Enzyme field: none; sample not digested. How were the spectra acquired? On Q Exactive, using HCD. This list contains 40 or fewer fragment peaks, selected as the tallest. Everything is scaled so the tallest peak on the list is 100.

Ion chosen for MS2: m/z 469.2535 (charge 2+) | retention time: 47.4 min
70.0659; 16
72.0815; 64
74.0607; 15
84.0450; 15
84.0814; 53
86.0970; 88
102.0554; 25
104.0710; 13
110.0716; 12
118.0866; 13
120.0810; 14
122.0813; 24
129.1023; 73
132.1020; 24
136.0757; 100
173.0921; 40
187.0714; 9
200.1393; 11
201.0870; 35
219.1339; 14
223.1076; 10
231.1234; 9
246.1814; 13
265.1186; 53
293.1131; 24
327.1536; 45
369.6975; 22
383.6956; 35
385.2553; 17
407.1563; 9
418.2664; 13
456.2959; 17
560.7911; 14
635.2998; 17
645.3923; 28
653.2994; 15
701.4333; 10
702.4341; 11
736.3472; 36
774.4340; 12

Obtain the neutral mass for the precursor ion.
The m/z less the proton mass (1.00728), all multiplied by 2, is 936.492 Da.

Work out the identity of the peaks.
118.0866 is y1 +V | 246.1814 is y2 +K | 418.2664 is y4 +TA | 645.3923 is y6 +NL | 774.4340 is y7 +E | 293.1131 is b2 +YE | 407.1563 is b3 +N | 265.1186 is a2 | 72.0815 is immonium V | 74.0607 is immonium T | 84.0450 is immonium E-H2O | 84.0814 is immonium K-NH3 | 86.0970 is immonium L/I | 102.0554 is immonium E | 136.0757 is immonium Y

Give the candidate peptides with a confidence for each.
YENLTAKV
Probability correct: 0.99